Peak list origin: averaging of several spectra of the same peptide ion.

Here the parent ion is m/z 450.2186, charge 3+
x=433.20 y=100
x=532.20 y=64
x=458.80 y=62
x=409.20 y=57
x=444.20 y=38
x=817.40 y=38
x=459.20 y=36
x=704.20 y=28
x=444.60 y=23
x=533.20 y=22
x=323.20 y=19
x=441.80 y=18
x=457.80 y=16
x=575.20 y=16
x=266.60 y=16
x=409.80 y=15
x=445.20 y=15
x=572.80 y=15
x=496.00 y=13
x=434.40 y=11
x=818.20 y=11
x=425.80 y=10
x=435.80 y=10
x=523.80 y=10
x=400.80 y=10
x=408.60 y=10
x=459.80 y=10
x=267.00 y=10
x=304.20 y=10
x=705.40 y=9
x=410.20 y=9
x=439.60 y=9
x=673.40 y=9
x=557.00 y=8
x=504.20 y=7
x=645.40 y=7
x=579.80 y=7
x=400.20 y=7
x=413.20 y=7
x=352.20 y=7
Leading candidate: MEATAAELVEER
Confidence in the match: confident, 99%
Modifications: none
Peaks accounted for:
x=433.20 y=100 y3 or b4
x=532.20 y=64 y4
x=458.80 y=62 y8++ or b9++
x=409.20 y=57 b8++
x=444.20 y=38 p-H2O+++
x=817.40 y=38 b8
x=459.20 y=36 ?
x=704.20 y=28 b7
x=444.60 y=23 ?
x=533.20 y=22 y4 13C
x=323.20 y=19 y5++
x=441.80 y=18 ?
x=457.80 y=16 ?
x=575.20 y=16 b6
x=266.60 y=16 y4++
x=409.80 y=15 ?
x=445.20 y=15 ?
x=572.80 y=15 ?
x=496.00 y=13 ?
x=434.40 y=11 ?
x=818.20 y=11 ?
x=425.80 y=10 ?
x=435.80 y=10 ?
x=523.80 y=10 ?
x=400.80 y=10 ?
x=408.60 y=10 ?
x=459.80 y=10 ?
x=267.00 y=10 ?
x=304.20 y=10 y2
x=705.40 y=9 ?
x=410.20 y=9 ?
x=439.60 y=9 ?
x=673.40 y=9 ?
x=557.00 y=8 ?
x=504.20 y=7 b5
x=645.40 y=7 y5
x=579.80 y=7 ?
x=400.20 y=7 b8-H2O++
x=413.20 y=7 ?
x=352.20 y=7 ?

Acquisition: The specimen is from Danio rerio. The data were collected using CID fragmentation. Fragment masses are of low resolution, good to about 0.5 m/z.